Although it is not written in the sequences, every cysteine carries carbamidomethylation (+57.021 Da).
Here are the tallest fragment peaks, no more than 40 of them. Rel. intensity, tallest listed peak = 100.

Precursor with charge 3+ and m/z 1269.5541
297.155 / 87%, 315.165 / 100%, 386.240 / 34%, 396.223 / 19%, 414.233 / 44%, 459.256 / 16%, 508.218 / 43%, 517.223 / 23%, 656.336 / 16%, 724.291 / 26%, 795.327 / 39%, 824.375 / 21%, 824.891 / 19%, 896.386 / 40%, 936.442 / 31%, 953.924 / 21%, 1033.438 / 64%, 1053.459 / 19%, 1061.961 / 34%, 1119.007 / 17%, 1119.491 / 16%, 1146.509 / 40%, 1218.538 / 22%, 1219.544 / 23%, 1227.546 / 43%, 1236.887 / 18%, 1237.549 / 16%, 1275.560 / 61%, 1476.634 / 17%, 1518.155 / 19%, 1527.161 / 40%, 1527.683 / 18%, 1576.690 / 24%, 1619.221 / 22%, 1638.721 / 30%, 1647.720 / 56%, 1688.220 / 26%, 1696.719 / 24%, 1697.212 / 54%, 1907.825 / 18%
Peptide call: unknown
Neutral mass: 3805.640 Da

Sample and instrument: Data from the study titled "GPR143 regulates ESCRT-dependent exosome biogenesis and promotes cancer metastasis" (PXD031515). Sample origin: Homo sapiens. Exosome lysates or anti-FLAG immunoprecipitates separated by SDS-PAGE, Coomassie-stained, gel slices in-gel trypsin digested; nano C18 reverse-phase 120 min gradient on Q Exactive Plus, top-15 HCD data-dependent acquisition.